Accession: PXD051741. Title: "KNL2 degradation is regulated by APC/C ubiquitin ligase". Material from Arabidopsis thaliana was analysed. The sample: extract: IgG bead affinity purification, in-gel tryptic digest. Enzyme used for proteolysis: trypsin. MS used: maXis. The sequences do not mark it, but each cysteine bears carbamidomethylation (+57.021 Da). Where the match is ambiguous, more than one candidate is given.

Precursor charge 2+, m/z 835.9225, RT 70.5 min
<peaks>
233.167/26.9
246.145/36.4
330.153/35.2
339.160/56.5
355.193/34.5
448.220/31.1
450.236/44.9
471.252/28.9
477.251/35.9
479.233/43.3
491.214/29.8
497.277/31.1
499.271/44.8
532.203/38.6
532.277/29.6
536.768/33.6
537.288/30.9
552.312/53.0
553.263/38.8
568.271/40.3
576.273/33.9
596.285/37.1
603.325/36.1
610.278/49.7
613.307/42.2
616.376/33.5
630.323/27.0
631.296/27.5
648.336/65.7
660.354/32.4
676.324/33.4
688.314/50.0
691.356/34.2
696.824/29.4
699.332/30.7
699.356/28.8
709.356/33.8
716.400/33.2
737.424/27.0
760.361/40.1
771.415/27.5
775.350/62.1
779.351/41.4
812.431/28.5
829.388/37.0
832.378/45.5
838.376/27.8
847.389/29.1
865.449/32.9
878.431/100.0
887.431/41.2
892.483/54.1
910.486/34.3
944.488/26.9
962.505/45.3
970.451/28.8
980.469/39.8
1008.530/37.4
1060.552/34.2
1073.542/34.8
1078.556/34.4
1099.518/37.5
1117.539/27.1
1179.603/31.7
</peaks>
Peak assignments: 246.15 y(2)+ | 553.26 y(5)+ | 610.28 y(6)+ | 709.36 y(7)+ | 448.22 b(4)+ | 648.34 b(6)+ | 962.51 b(9)+ | 630.32 b(6)-H2O+ | 832.38 b(8)-NH3+ | 944.49 b(9)-H2O+
Possible identities:
  TFAQTVSNIVGSYGLN (90%)
PTMs: none; Formula: C74H115N19O25; Monoisotopic mass: 1669.8312 Da; Intensity explained: 17%; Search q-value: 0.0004; Residues whose order the peaks leave open: T1-Q4, T5-V6, S7-I9, S12-G14, L15-N16